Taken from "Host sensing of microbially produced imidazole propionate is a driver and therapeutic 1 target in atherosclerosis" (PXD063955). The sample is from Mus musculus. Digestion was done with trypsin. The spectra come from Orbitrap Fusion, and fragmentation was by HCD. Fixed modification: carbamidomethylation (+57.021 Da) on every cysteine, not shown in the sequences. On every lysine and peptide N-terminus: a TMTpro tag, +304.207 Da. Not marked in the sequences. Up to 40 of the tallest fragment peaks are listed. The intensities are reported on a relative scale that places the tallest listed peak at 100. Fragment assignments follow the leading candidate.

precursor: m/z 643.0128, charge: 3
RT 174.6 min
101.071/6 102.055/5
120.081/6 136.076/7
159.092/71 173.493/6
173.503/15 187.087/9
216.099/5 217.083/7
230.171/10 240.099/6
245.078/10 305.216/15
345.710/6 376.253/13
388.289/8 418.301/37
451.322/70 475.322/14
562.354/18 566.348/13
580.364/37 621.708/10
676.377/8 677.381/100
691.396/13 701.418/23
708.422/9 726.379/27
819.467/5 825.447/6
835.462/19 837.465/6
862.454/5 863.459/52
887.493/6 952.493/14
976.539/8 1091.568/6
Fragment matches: [(159.092, "imm(W)"), (451.322, "y1"), (418.301, "b1"), (726.379, "y3"), (701.418, "b4"), (305.216, "whole tag"), (566.348, "y2"), (825.447, "y4"), (887.493, "b5"), (101.071, "imm(Q)"), (102.055, "imm(E)")]
Rank 1: LPEGWSQVCDK
Estimated probability: 0.99
Alternative assignments: -
PTMs: only the fixed ones | Elemental formula: C73[13C]14H137N17[15N]4O25S | Monoisotopic mass: 1926.0166 Da | Share of listed intensity explained: 39% | Cleavages seen: 7 of 10 | Taxon: Mus musculus | Order taken from the database: P2-G4, S6-Q7